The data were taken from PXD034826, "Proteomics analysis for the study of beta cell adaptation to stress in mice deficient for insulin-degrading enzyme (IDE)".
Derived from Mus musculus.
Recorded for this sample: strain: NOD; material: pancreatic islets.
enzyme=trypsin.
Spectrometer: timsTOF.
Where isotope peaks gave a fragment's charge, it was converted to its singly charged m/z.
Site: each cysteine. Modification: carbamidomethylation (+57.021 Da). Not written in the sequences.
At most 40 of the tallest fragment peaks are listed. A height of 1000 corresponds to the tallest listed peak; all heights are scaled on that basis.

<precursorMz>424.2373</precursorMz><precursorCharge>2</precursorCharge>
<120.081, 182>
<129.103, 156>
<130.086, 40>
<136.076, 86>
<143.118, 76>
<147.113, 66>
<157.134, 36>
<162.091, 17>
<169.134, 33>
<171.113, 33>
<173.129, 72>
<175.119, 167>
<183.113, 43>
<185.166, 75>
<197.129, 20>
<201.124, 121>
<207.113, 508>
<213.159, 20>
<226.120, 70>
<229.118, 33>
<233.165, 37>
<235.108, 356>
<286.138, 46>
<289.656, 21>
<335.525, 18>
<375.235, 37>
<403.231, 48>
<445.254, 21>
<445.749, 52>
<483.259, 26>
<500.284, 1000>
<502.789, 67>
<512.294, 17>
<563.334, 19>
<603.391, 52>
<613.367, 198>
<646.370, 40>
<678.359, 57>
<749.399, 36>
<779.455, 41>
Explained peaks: 120.08 immonium F, 169.13 internal PV-CO, 175.12 y1+, 197.13 internal PV, 201.12 internal VE-CO, 207.11 a2+, 229.12 internal VE, 235.11 b2+, 403.23 y3+, 483.26 y4-NH3+, 500.28 y4+, 613.37 y5+
Peptide call: SFIPVER (probable)
Elemental formula: C39H62N10O11
Monoisotopic mass: 846.4600 Da
Precursor error: +0.1 ppm
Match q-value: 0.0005
Residues whose order the peaks leave open: S1-F2, V5-E6